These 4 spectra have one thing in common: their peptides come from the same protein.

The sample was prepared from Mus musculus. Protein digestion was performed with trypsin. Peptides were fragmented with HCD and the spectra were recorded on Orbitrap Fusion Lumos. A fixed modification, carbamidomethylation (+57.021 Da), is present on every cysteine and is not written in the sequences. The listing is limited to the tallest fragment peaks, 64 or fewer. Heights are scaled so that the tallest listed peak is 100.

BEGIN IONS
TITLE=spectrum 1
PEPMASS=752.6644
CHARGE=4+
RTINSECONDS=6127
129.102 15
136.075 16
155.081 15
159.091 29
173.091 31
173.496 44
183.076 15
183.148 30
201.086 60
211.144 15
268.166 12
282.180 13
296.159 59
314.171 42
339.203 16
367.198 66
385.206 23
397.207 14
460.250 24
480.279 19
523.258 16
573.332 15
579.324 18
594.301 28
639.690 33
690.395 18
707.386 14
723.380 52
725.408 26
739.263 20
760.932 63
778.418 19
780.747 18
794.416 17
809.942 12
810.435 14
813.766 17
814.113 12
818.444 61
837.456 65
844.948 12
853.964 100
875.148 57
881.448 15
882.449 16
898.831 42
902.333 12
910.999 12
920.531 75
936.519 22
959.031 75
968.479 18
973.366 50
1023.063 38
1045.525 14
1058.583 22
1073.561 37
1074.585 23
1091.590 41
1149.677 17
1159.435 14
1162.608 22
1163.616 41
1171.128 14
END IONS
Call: EALAIAVSHAGAPIAN[+0.9840]AATQTKPLHIGNAAK - very high, 98%
Explained peaks:
| m/z | ion |
|---|---|
| 460.250 | y5 |
| 573.332 | y6 +I |
| 920.531 | y9 +PLH |
| 1149.677 | y11 +TK |
| 725.408 | y14(2+) +ATQ |
| 760.932 | y15(2+) +A |
| 818.444 | y16(2+) +N[+0.9840] |
| 853.964 | y17(2+) +A |
| 959.031 | y19(2+) +PI |
| 639.690 | y19(3+) |
| 1023.063 | y21(2+) +GA |
| 1058.583 | y22(2+) +A |
| 780.747 | y24(3+) +SH |
| 813.766 | y25(3+) +V |
| 837.456 | y26(3+) +A |
| 875.148 | y27(3+) +I |
| 898.831 | y28(3+) +A |
| 936.519 | y29(3+) +L |
| 201.086 | b2 +EA |
| 314.171 | b3 +L |
| 385.206 | b4 +A |
| 1091.590 | b12 |
| 129.102 | y1-H2O |
| 809.942 | y16-NH3(2+) |
| 844.948 | y17-H2O(2+) |
| 183.076 | b2-H2O |
| 296.159 | b3-H2O |
| 367.198 | b4-H2O |
| 480.279 | b5-H2O |
| 1073.561 | b12-H2O |
| 173.091 | a2 |
| 183.148 | int PI-CO |
| 211.144 | int PI |
| 282.180 | int API |
| 339.203 | int GAPI |
| 397.207 | int PIAN[+0.9840] |

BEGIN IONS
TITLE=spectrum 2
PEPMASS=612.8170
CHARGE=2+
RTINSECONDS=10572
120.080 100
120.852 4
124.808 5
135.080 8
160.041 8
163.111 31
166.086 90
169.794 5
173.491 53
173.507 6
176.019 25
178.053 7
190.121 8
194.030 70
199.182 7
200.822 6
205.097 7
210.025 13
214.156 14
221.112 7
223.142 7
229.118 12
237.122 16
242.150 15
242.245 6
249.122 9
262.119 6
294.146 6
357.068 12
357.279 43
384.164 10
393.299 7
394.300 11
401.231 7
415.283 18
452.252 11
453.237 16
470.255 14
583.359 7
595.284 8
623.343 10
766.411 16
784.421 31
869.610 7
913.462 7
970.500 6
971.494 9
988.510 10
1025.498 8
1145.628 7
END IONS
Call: QILDLGSGFGAF - very high, 99%
Explained peaks:
| m/z | ion |
|---|---|
| 166.086 | y1 +F |
| 237.122 | y2 +A |
| 294.146 | y3 +G |
| 242.150 | b2 +QI |
| 470.255 | b4 +LD |
| 784.421 | b8 |
| 988.510 | b10 +FG |
| 452.252 | b4-H2O |
| 453.237 | b4-NH3 |
| 623.343 | b6-NH3 |
| 766.411 | b8-H2O |
| 913.462 | b9-H2O |
| 970.500 | b10-H2O |
| 971.494 | b10-NH3 |
| 214.156 | a2 |
| 205.097 | int GF |
| 229.118 | int LD |
| 262.119 | int GFG |
| 120.080 | Imm-F |

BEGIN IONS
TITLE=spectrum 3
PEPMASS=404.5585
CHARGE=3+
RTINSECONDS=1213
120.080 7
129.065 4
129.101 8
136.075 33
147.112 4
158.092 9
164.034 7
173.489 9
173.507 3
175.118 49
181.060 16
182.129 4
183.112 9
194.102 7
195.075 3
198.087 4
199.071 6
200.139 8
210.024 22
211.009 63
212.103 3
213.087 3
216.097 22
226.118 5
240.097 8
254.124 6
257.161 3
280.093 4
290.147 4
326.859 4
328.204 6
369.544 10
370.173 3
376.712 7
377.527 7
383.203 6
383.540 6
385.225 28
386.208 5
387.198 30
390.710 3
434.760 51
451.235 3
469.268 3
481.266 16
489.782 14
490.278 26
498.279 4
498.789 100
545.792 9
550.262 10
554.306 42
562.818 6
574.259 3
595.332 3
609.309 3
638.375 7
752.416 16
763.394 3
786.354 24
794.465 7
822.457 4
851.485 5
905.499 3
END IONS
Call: SQQVNRPQVR - very high, 99%
Explained peaks:
| m/z | ion |
|---|---|
| 175.118 | y1 +R |
| 328.204 | y5(2+) |
| 385.225 | y6(2+) +N |
| 434.760 | y7(2+) +V |
| 498.789 | y8(2+) +Q |
| 562.818 | y9(2+) +Q |
| 216.097 | b2 +SQ |
| 158.092 | y1-NH3 |
| 257.161 | y2-NH3 |
| 638.375 | y5-NH3 |
| 752.416 | y6-NH3 |
| 376.712 | y6-NH3(2+) |
| 851.485 | y7-NH3 |
| 490.278 | y8-NH3(2+) |
| 554.306 | y9-NH3(2+) |
| 198.087 | b2-H2O |
| 199.071 | b2-NH3 |
| 226.118 | int PQ |
| 498.279 | int QVNR |

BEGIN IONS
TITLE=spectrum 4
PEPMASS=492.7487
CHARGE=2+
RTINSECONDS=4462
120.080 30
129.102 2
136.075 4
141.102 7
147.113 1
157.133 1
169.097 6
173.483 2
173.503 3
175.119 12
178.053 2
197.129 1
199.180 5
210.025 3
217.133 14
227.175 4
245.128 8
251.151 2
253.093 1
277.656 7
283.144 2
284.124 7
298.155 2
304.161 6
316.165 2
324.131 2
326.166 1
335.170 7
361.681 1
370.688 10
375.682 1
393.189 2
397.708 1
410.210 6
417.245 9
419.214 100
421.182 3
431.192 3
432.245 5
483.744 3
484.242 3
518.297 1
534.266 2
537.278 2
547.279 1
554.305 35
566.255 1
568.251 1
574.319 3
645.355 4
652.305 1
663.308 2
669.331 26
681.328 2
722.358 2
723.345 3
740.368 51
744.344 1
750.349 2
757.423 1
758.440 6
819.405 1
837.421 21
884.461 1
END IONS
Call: FPADHIER - very high, 99%
Explained peaks:
| m/z | ion |
|---|---|
| 175.119 | y1 +R |
| 304.161 | y2 +E |
| 417.245 | y3 +I |
| 554.305 | y4 +H |
| 277.656 | y4(2+) |
| 669.331 | y5 +D |
| 335.170 | y5(2+) |
| 740.368 | y6 +A |
| 370.688 | y6(2+) |
| 837.421 | y7 +P |
| 419.214 | y7(2+) |
| 245.128 | b2 +FP |
| 316.165 | b3 +A |
| 431.192 | b4 +D |
| 568.251 | b5 +H |
| 537.278 | y4-NH3 |
| 652.305 | y5-NH3 |
| 326.166 | y5-H2O(2+) |
| 722.358 | y6-H2O |
| 723.345 | y6-NH3 |
| 361.681 | y6-H2O(2+) |
| 819.405 | y7-H2O |
| 410.210 | y7-H2O(2+) |
| 298.155 | b3-H2O |
| 217.133 | a2 |
| 483.744 | precursor-H2O(2+) |
| 141.102 | int PA-CO |
| 169.097 | int PA |
| 251.151 | int HI |
| 253.093 | int DH |
| 284.124 | int PAD |
| 324.131 | int ADH |
| 421.182 | int PADH |
| 534.266 | int PADHI |
| 663.308 | int PADHIE |
| 120.080 | Imm-F |
| 484.242 | precursor-H2O(2+) iso1 |

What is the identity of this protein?
Cis-aconitate decarboxylase (Acod1, P54987).

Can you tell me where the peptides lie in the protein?
EALAIAVSHAGAPIANAATQTKPLHIGNAAK (186-216), QILDLGSGFGAF (234-245), FPADHIER (302-309), SQQVNRPQVR (355-364).

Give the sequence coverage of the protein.
Of 488 residues, they cover 61 (12%).